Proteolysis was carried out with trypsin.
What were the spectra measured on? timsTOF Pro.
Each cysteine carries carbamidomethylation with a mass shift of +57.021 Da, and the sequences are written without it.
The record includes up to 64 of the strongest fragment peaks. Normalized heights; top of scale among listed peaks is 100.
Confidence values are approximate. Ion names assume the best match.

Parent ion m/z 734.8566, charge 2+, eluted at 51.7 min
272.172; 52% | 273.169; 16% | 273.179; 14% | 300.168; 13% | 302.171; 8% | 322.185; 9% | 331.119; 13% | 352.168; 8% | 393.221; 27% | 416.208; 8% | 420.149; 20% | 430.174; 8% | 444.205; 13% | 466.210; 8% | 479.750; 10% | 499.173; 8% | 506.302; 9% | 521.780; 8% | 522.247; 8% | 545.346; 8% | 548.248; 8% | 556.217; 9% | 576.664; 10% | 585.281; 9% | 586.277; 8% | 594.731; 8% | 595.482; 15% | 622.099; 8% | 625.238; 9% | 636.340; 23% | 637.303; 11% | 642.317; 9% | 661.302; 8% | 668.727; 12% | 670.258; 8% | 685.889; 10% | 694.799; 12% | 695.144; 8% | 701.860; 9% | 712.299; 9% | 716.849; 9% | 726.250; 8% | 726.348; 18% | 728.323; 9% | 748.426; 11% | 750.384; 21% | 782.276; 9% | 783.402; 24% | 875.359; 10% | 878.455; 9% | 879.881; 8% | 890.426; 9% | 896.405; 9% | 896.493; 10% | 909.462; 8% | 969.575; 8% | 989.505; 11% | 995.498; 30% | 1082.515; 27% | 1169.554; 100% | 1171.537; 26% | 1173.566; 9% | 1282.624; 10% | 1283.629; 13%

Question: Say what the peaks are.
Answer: 322.185 [y2 +FR]; 393.221 [y3 +A]; 506.302 [y4 +I]; 748.426 [y6 +EI]; 995.498 [y8 +SC]; 1082.515 [y9 +S]; 1169.554 [y10 +S]; 585.281 [y10(2+)]; 1282.624 [y11 +I]; 300.168 [b2 +WI]; 272.172 [a2]; 726.348 [p-17(2+)]; 1283.629 [y11 iso1]

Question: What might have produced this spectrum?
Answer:
  WISSSCEIIAFR | confident

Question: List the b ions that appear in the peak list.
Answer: b2.

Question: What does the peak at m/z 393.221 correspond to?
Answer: m/z: 393.221 | Ion: y3 | Description: the last 3 residues (AFR), charge 1+

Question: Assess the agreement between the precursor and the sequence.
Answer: Compared with the calculated m/z (734.8663), the error amounts to -13.2 ppm.

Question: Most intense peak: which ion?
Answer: Peak m/z 1169.554 -> y10: the last 10 residues (SSSCEIIAFR), charge 1+.